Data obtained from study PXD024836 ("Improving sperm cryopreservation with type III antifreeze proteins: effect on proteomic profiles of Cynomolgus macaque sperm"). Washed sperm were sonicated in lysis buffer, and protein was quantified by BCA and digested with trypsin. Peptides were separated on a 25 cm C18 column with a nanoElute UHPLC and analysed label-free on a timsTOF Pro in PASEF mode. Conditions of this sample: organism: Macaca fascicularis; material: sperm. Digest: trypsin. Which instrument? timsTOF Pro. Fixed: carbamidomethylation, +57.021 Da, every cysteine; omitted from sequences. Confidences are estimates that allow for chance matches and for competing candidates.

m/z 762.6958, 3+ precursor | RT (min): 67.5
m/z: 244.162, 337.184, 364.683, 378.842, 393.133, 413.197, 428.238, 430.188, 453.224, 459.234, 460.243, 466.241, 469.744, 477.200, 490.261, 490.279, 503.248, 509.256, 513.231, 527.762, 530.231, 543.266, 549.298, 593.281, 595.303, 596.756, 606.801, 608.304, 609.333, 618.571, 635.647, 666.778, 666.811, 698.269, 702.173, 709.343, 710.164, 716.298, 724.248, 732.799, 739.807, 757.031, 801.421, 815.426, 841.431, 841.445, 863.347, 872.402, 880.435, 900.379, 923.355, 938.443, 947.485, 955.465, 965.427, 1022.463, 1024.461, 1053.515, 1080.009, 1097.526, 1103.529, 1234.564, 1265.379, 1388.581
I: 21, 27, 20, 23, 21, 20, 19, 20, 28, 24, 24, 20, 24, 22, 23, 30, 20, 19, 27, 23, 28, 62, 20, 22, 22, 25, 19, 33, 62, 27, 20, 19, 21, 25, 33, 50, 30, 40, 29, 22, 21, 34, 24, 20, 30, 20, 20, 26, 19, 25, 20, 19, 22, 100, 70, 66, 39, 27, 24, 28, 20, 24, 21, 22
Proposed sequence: KADLDPSLDFMDSLEHDIPK
Confidence in the match: 90%
Elemental formula: C100H156N24O35S
Monoisotopic mass: 2285.0886 Da
Share of listed intensity explained: 28%
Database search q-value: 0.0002
Observed mass: 2285.066 Da
Cleavage: one end was not made by the enzyme
Residues the ladder does not order: K1-D5, P6-D9, F10-M11, S13-E15, H16-D17, P19-K20
Assigned peaks:
244.162 → y2
413.197 → LDPS internal
469.744 → y8(2+)
543.266 → b10-NH3(2+)
609.333 → y5
709.343 → b7-H2O
757.031 → precursor-NH3(3+)
872.402 → y15(2+)
938.443 → b9-NH3
955.465 → b9
965.427 → b17(2+)
1053.515 → y9